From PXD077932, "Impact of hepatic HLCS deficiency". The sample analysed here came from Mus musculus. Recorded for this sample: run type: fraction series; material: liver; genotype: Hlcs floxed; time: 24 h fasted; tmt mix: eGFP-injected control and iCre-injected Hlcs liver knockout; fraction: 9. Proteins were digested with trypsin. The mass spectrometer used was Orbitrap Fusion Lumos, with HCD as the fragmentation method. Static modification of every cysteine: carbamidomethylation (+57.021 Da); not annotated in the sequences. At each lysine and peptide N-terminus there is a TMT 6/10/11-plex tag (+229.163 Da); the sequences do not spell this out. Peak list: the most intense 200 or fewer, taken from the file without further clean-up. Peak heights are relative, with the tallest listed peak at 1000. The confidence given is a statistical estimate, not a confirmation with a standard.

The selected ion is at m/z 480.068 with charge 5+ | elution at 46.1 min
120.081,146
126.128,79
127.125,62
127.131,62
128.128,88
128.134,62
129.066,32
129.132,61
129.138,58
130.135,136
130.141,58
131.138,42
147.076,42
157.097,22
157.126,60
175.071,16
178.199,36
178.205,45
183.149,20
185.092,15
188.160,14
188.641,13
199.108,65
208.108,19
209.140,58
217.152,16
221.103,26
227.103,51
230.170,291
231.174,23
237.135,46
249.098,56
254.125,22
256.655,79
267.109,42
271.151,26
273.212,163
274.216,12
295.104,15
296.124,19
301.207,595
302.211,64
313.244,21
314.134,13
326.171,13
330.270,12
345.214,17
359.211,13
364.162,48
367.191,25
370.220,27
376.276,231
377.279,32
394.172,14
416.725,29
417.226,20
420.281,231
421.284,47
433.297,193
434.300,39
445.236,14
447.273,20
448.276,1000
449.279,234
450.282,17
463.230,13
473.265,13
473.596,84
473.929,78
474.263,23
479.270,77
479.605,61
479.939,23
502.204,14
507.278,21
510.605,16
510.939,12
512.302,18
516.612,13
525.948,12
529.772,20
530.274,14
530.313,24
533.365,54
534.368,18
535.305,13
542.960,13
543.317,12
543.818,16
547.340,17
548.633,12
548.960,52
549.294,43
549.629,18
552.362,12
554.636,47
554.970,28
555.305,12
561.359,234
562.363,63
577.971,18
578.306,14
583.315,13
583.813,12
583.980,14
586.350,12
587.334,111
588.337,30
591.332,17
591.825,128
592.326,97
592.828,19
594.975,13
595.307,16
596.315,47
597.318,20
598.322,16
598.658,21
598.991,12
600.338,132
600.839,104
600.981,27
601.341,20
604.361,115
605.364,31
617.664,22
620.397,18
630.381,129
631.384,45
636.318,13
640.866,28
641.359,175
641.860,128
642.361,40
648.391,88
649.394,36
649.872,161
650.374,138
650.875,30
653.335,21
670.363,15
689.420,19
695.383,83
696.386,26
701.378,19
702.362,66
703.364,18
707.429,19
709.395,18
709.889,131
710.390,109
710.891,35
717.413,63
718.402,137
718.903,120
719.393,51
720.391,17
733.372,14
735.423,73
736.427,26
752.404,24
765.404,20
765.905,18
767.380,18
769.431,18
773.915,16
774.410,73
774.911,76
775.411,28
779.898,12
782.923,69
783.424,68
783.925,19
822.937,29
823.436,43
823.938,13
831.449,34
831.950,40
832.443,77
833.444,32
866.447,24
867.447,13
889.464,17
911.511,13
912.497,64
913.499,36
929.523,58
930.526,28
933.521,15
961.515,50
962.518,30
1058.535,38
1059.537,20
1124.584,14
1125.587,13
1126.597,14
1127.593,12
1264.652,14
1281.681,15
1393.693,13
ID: AFLSSPEHVNRPIN(+0.98)GNGK
Confidence in the match: 98%
Chemical formula: C100[13C]8H172N28[15N]2O31; Monoisotopic mass: 2395.3014 Da; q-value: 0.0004; Measured neutral mass: 2395.304 Da; Residues the ladder does not order: P6-E7
Identified fragments: Imm-F 120.081 | tag reporter 126.128 | tag reporter 127.125 | tag reporter 127.131 | tag reporter 128.128 | tag reporter 128.134 | tag reporter 129.132 | tag reporter 129.138 | tag reporter 130.135 | tag reporter 130.141 | tag reporter 131.138 | SS-CO internal 147.076 | SP-CO internal 157.097 | SS internal 175.071 | SP internal 185.092 | y1^2+ 188.641 | PE-CO internal 199.108 | HV-CO internal 209.140 | y2^2+ 217.152 | PE internal 227.103 | whole tag 230.170 | whole tag isotope 231.174 | HV internal 237.135 | EH-H2O internal 249.098 | EH internal 267.109 | NR internal 271.151 | a1 273.212 | a1 isotope 274.216 | SPE-H2O internal 296.124 | b1 301.207 | b1 isotope 302.211 | SPE internal 314.134 | PIN(+0.98) internal 326.171 | PEH internal 364.162 | VNR internal 370.220 | y1 376.276 | y1 isotope 377.279 | a2 420.281 | a2 isotope 421.284 | y2 433.297 | y2 isotope 434.300 | b2 448.276 | b2 isotope 449.279 | b2 2nd isotope 450.282 | PEHV internal 463.230 | HVNR internal 507.278 | y3-NH3 530.313 | a3 533.365 | a3 isotope 534.368 | y8^2+ 543.317 | y8^2+ isotope 543.818 | y3 547.340 | y13^3+ 554.636 | y13^3+ isotope 554.970 | y13^3+ 2nd isotope 555.305 | b3 561.359 | b3 isotope 562.363 | y4-H2O 586.350 | y4-NH3 587.334 | y4-NH3 isotope 588.337 | y9-NH3^2+ 591.825 | y9-NH3^2+ isotope 592.326 | y9-NH3^2+ 2nd isotope 592.828 | y9^2+ 600.338 | y9^2+ isotope 600.839 | y9^2+ 2nd isotope 601.341 | y4 604.361 | y4 isotope 605.364 | a4 620.397 | b4-H2O 630.381 | b4-H2O isotope 631.384 | y10-NH3^2+ 641.359 | y10-NH3^2+ isotope 641.860 | y10-NH3^2+ 2nd isotope 642.361 | b4 648.391 | b4 isotope 649.394 | y10^2+ 649.872 | y10^2+ isotope 650.374 | y10^2+ 2nd isotope 650.875 | y5-NH3 702.362 | y5-NH3 isotope 703.364 | a5 707.429 | y11-NH3^2+ 709.889 | y11-NH3^2+ isotope 710.390 | y11-NH3^2+ 2nd isotope 710.891 | b5-H2O 717.413 | y11^2+ 718.402 | y11^2+ isotope 718.903 | y5 719.393 | y5 isotope 720.391 | PEHVNR internal 733.372 | b5 735.423 | b5 isotope 736.427 | b12-H2O^2+ 773.915 | b12-NH3^2+ 774.410 | b12-NH3^2+ isotope 774.911 | b12-NH3^2+ 2nd isotope 775.411 | b12^2+ 782.923 | b12^2+ isotope 783.424 | b12^2+ 2nd isotope 783.925 | y13-NH3^2+ 822.937 | y13-NH3^2+ isotope 823.436 | y13-NH3^2+ 2nd isotope 823.938 | y13^2+ 831.449 | y13^2+ isotope 831.950 | y14-NH3^2+ 866.447 | y7-NH3 912.497 | y7-NH3 isotope 913.499 | y7 929.523 | y7 isotope 930.526 | a7 933.521 | b7 961.515 | b7 isotope 962.518